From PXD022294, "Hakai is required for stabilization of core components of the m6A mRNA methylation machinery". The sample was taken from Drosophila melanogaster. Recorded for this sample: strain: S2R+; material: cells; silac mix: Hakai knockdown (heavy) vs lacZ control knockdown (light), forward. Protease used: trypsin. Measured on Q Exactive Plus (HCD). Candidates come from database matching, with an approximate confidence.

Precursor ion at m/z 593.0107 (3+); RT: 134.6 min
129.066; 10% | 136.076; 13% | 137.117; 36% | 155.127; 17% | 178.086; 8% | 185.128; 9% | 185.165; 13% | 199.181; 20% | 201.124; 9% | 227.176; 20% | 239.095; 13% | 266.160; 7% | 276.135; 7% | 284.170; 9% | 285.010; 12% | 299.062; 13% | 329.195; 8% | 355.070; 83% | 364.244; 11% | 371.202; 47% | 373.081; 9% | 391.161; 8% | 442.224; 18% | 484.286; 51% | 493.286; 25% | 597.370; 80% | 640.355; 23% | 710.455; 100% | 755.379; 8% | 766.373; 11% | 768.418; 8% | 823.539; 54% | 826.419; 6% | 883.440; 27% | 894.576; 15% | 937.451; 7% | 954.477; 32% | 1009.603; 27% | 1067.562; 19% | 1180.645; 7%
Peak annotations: 155.127: y1; 284.170: y2; 371.202: y3; 484.286: y4; 597.370: y5; 710.455: y6; 823.539: y7; 894.576: y8; 1009.603: y9; 129.066: b2; 364.244: b4; 493.286: b5; 640.355: b6; 768.418: b7; 883.440: b8; 442.224: b8++; 954.477: b9; 1067.562: b10; 1180.645: b11; 137.117: y1-H2O; 266.160: y2-H2O; 937.451: b9-NH3; 185.128: int AL; 199.181: int LL-CO; 201.124: int LS; 227.176: int LL; 276.135: int FQ; 391.161: int FQD
Candidate peptides:
1) GAK(+8.01)VEFQDALLLLSEK(+8.01), very high
Monoisotopic mass: 1776.0004 Da
Share of listed intensity explained: 78%
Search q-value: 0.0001
Protein match: Heat shock protein 60A (Hsp60A, O02649)
Species: Drosophila melanogaster
Observed mass: 1776.010 Da
Order taken from the database: G1-A2, K3-V4